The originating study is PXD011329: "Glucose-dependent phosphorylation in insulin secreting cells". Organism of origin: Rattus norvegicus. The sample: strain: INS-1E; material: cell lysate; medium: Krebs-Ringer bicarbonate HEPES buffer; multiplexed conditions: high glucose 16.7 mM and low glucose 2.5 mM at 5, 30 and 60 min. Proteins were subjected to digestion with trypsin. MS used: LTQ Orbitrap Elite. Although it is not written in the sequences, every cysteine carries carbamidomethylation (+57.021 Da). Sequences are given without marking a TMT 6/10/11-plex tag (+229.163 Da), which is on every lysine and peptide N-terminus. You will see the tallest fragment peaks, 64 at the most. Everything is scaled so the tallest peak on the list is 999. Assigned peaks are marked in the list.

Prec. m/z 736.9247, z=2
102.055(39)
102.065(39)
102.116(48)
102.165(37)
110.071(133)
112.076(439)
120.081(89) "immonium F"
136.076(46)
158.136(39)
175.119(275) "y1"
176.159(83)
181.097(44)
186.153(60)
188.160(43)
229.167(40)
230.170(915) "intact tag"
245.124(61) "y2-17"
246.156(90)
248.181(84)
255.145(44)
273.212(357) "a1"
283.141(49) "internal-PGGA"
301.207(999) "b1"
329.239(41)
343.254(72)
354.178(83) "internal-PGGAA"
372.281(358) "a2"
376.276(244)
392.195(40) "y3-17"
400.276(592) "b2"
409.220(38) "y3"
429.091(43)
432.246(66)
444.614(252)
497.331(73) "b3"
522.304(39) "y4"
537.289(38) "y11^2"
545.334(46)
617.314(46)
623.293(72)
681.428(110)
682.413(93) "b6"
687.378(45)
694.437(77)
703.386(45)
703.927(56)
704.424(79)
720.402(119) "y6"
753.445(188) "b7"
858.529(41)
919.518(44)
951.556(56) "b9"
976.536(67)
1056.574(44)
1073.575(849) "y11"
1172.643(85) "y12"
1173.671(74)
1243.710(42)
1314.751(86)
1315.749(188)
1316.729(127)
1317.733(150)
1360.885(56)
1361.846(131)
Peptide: AVPGGAAPTIFSR (99%)
Mods: only the fixed ones
Calculated mass: 1471.8350 Da
Error: -0.1 ppm
Explained intensity: 60%
Bonds covered: 8 of 12
Neutral mass: 1471.835 Da